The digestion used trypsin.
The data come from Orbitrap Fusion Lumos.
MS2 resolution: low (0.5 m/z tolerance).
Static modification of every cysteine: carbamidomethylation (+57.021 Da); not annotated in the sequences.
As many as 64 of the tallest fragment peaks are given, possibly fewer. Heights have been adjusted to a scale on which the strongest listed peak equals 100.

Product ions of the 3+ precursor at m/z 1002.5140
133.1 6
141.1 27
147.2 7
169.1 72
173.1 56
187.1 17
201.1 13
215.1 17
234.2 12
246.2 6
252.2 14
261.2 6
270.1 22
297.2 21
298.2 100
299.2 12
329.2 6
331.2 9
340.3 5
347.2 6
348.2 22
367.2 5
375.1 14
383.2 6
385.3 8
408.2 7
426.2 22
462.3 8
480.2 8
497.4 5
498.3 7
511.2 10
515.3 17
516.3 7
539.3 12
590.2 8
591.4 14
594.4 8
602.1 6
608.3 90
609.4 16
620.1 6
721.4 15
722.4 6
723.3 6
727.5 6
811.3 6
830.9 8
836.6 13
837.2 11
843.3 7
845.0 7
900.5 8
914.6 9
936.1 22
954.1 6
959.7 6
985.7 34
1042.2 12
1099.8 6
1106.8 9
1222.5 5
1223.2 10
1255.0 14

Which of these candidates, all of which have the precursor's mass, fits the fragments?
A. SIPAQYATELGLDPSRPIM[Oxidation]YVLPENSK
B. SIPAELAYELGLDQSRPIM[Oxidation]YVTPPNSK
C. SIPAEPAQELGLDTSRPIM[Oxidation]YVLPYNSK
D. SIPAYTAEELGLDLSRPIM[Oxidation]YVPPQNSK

Answer: C (SIPAEPAQELGLDTSRPIM[Oxidation]YVLPYNSK).

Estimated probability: 0.99
What each peak is:
ion	m/z
y1 +K	147.2
y2 +S	234.2
y3 +N	348.2
y4 +Y	511.2
y5 +P	608.3
y6 +L	721.4
y15(2+)	900.5
y17(2+) +GL	985.7
y18(2+) +L	1042.2
y19(2+) +E	1106.8
y22(2+) +PAQ	1255.0
y25(3+) +PAE	936.1
b2 +SI	201.1
b3 +P	298.2
b5 +AE	498.3
b9(2+)	462.3
y3-17	331.2
y5-17	591.4
b5-18	480.2
a2	173.1
a3	270.1
y5 13C	609.4
y6 13C	722.4